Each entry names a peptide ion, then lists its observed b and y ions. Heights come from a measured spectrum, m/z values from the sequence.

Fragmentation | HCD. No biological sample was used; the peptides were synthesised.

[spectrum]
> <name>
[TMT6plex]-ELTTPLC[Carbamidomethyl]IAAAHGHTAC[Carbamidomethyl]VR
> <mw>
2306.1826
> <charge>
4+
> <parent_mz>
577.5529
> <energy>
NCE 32
mz,Abundance,Annotation
175.119,12,y1
359.213,6,b1
372.185,4,y6²⁺
400.695,2,y7²⁺
434.218,2,y3
469.225,23,y8²⁺
472.297,11,b2
475.228,4,y13³⁺
504.743,12,y9²⁺
505.255,11,y4
540.262,24,y10²⁺
545.273,35,y15³⁺
573.345,34,b3
575.780,75,y11²⁺
606.303,11,y5
632.322,55,y12²⁺
674.392,100,b4
712.338,98,y13²⁺
743.362,11,y6
768.880,24,y14²⁺
800.383,32,y7
817.406,20,y15²⁺
884.529,24,b6
937.442,16,y8
1008.479,10,y9
1044.560,7,b7
1079.516,5,y10
1150.553,7,y11

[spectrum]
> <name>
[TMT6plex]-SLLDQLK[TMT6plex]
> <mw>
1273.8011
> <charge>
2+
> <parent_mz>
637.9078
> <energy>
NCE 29
mz,Abundance,Annotation
317.202,15,b1
376.276,27,y1
430.286,20,b2
489.360,12,y2
543.370,20,b3
617.418,89,y3
658.397,100,b4
732.445,24,y4
786.456,19,b5
845.529,18,y5
899.540,19,b6
958.613,17,y6

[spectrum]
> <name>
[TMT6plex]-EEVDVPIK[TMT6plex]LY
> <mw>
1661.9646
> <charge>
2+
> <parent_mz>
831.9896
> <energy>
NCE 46
mz,Abundance,Annotation
359.213,19,b1
488.255,30,b2
587.324,11,b3
652.423,8,y3
684.911,1,b8²⁺
702.351,100,b4
765.507,2,y4
801.419,13,b5
862.560,10,y5
898.472,4,b6
961.628,2,y6
1011.556,2,b7